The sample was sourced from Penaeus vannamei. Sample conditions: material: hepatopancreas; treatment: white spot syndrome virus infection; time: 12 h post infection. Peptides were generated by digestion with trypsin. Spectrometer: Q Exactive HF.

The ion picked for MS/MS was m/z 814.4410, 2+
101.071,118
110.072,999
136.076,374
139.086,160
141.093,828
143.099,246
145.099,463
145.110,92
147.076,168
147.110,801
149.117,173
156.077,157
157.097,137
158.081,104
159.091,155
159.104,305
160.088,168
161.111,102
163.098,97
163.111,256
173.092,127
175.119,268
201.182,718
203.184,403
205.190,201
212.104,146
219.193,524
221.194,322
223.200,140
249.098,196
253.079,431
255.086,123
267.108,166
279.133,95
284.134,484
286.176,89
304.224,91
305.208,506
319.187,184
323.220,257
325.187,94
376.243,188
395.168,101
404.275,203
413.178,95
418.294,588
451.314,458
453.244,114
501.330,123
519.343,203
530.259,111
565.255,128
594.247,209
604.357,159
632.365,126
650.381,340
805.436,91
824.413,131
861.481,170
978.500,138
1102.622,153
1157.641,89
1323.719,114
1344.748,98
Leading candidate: [+304.2054]-LTMPNIQIEHQ, 0.99
Molecular formula: C64[13C]7H118N19[15N]O21S | Calculated monoisotopic mass: 1626.8706 Da | Share of listed intensity explained: 27% | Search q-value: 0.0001 | Protein's organism: Penaeus vannamei | Cleavage: one end was not made by the enzyme
Marked peaks: y1+ at 147.076, y2+ at 284.134, y3+ at 413.178, y8+ at 978.500, b1+ at 418.294, b2+ at 519.343, b3+ at 650.381, b5+ at 861.481, b7+ at 1102.622, b9+ at 1344.748, y2-NH3+ at 267.108, y3-H2O+ at 395.168, b2-H2O+ at 501.330, p-H2O++ at 805.436, int(PNI) at 325.187, int(PNIQ) at 453.244, imm(Q) at 101.071, imm(H) at 110.072